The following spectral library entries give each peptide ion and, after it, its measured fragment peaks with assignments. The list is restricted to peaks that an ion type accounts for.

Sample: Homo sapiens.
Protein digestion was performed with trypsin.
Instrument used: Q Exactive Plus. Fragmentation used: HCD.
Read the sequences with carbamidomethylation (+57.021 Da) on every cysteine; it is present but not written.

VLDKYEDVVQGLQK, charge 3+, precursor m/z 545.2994
mass=101.0712 | ab=0.17 | id=imm. Q
mass=102.0554 | ab=0.23 | id=imm. E
mass=129.1023 | ab=1.00 | id=y1-H2O
mass=130.0863 | ab=0.26 | id=y1-NH3
mass=136.0757 | ab=0.52 | id=imm. Y
mass=147.1125 | ab=0.41 | id=y1
mass=185.1649 | ab=0.71 | id=a2
mass=213.1602 | ab=0.25 | id=b2
mass=258.1443 | ab=0.25 | id=y2-NH3
mass=299.1716 | ab=0.17 | id=internal QGL
mass=445.2764 | ab=0.49 | id=y4
mass=556.3126 | ab=0.32 | id=y5-NH3
mass=573.3346 | ab=0.49 | id=y5
mass=672.4041 | ab=0.42 | id=y6
mass=767.9080 | ab=0.10 | id=y13(2+)
mass=863.4090 | ab=0.52 | id=b7
mass=962.4832 | ab=0.27 | id=b8
Confidence in the match: near certain

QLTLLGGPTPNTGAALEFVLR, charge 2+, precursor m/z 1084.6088
mass=101.0714 | ab=0.07 | id=a1
mass=171.1126 | ab=0.07 | id=internal LG
mass=175.1191 | ab=0.13 | id=y1
mass=214.1554 | ab=0.13 | id=a2
mass=215.1379 | ab=0.15 | id=internal LT
mass=225.1222 | ab=0.08 | id=b2-NH3
mass=242.1494 | ab=0.34 | id=b2
mass=310.2117 | ab=0.14 | id=internal LTL-H2O
mass=325.1864 | ab=0.26 | id=b3-H2O
mass=326.1687 | ab=0.16 | id=b3-NH3
mass=328.2220 | ab=0.07 | id=internal LTL
mass=343.1979 | ab=0.26 | id=b3
mass=387.2698 | ab=0.05 | id=y3
mass=428.2859 | ab=0.04 | id=a4
mass=438.2713 | ab=0.24 | id=b4-H2O
mass=439.2550 | ab=0.17 | id=b4-NH3
mass=456.2804 | ab=0.18 | id=b4
mass=534.3352 | ab=0.08 | id=y4
mass=551.3542 | ab=0.09 | id=b5-H2O
mass=644.3545 | ab=0.14 | id=y12(2+)
mass=663.3777 | ab=0.08 | id=y5
mass=665.3951 | ab=0.05 | id=b7-H2O
mass=776.4620 | ab=0.04 | id=y6
mass=847.5001 | ab=0.12 | id=y7
mass=918.5412 | ab=0.04 | id=y8
mass=975.5564 | ab=0.12 | id=y9
mass=1075.6069 | ab=0.17 | id=precursor-H2O(2+)
mass=1287.7070 | ab=0.60 | id=y12
mass=1388.7506 | ab=0.04 | id=y13
mass=1485.8085 | ab=0.50 | id=y14
mass=1542.8204 | ab=0.40 | id=y15
mass=1599.8438 | ab=1.00 | id=y16
mass=1712.9313 | ab=0.24 | id=y17
mass=1825.9919 | ab=0.05 | id=y18
Confidence in the match: near certain

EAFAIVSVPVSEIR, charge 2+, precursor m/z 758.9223
mass=120.0809 | ab=0.58 | id=imm. F
mass=173.0923 | ab=0.09 | id=a2
mass=175.1191 | ab=0.22 | id=y1
mass=185.1648 | ab=0.49 | id=internal IV-CO
mass=201.0867 | ab=0.27 | id=b2
mass=213.1592 | ab=0.22 | id=internal IV
mass=219.1125 | ab=0.09 | id=internal AF
mass=288.2018 | ab=0.14 | id=y2
mass=330.1439 | ab=0.25 | id=b3-H2O
mass=348.1552 | ab=0.35 | id=b3
mass=401.1823 | ab=0.14 | id=b4-H2O
mass=419.1920 | ab=0.36 | id=b4
mass=514.2670 | ab=0.11 | id=b5-H2O
mass=532.2767 | ab=0.09 | id=b5
mass=700.3979 | ab=0.71 | id=y6
mass=799.4670 | ab=0.21 | id=y7
mass=886.4972 | ab=0.76 | id=y8
mass=985.5659 | ab=1.00 | id=y9
mass=1098.6539 | ab=0.37 | id=y10
mass=1169.6783 | ab=0.19 | id=y11
Confidence in the match: very likely
Close rivals: EAFAIVSVPLSEVR, long shot